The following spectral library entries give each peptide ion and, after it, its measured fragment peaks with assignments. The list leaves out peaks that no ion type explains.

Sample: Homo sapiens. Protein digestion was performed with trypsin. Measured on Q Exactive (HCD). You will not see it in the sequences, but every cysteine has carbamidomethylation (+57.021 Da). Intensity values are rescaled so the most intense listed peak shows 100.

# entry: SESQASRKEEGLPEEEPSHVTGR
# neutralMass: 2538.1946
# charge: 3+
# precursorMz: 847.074
mz:189.086 ab:8 = a2+
mz:217.082 ab:16 = b2+
mz:227.102 ab:6 = internal-PE
mz:333.189 ab:8 = y3+
mz:377.202 ab:14 = y7++
mz:432.259 ab:4 = y4+
mz:485.188 ab:4 = internal-PEEE
mz:503.209 ab:3 = b5+
mz:566.761 ab:7 = b10++
mz:569.315 ab:3 = y5+
mz:619.294 ab:100 = y11++
mz:642.810 ab:9 = b12-H2O++
mz:651.815 ab:46 = b12++
mz:675.835 ab:6 = y12++
mz:700.337 ab:3 = b13++
mz:746.345 ab:4 = b7+
mz:753.398 ab:52 = y7+
mz:764.858 ab:10 = b14++
mz:775.045 ab:8 = y21+++
mz:775.378 ab:21 = y21+++ isotope
mz:829.391 ab:14 = b15++
mz:841.069 ab:20 = p-H2O+++
mz:882.443 ab:16 = y8+
mz:893.908 ab:35 = b16++
mz:1011.487 ab:18 = y9+
mz:1132.526 ab:4 = b10+
mz:1140.532 ab:7 = y10+
mz:1189.543 ab:3 = b11+
mz:1237.581 ab:65 = y11+
mz:1274.639 ab:9 = a12+
mz:1302.631 ab:53 = b12+
mz:1407.688 ab:3 = y13+
mz:1786.808 ab:3 = b16+
Assignment confidence: 99%

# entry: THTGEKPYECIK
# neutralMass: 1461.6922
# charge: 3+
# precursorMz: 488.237
mz:102.055 ab:12 = immonium E
mz:110.072 ab:25 = immonium H
mz:129.102 ab:100 = y1-H2O+
mz:130.086 ab:15 = y1-NH3+
mz:147.113 ab:21 = y1+
mz:221.103 ab:8 = b2-H2O+
mz:239.114 ab:69 = b2+
mz:260.197 ab:7 = y2+
mz:340.161 ab:7 = b3+
mz:405.197 ab:42 = y6++
mz:420.228 ab:8 = y3+
mz:454.556 ab:29 = y11+++
mz:469.246 ab:8 = y7++
mz:482.235 ab:47 = p-H2O+++
mz:526.226 ab:10 = b5+
mz:549.269 ab:11 = y4+
mz:562.276 ab:11 = y9++
mz:612.800 ab:53 = y10++
mz:712.332 ab:19 = y5+
mz:809.384 ab:59 = y6+
Assignment confidence: 99%